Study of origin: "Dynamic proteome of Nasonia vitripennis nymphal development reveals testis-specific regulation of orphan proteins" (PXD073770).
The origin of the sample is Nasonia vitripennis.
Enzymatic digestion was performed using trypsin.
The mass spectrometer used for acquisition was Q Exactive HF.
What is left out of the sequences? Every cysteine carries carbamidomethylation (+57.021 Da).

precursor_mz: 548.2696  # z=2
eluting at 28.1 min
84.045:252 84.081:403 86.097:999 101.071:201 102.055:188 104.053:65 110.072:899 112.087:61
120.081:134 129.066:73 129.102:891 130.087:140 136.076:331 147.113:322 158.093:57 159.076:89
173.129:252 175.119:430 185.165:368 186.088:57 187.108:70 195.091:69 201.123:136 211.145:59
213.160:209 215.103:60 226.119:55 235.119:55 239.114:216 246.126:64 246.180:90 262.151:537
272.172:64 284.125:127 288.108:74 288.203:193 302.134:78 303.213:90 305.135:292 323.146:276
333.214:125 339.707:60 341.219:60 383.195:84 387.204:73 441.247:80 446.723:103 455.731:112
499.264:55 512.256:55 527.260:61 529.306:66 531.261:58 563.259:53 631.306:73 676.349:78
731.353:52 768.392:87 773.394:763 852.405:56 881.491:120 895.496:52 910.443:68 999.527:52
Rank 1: GQHPLWDSR [0.99]
Precursor mass error: -1.0 ppm | Bonds covered: 6 of 8 | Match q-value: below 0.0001 | Species: Nasonia vitripennis
Peaks accounted for: {"y1 +R": 175.119, "y2 +S": 262.151, "y4 +WD": 563.259, "y5 +L": 676.349, "y6 +P": 773.394, "y6++": 387.204, "y7++ +H": 455.731, "b2 +GQ": 186.088, "b3 +H": 323.146, "y7-H2O++": 446.723, "b3-H2O": 305.135, "a2": 158.093, "internal PL": 211.145, "internal HP": 235.119, "immonium Q-NH3": 84.045, "immonium L/I": 86.097, "immonium Q": 101.071, "immonium H": 110.072, "immonium R-NH3": 112.087}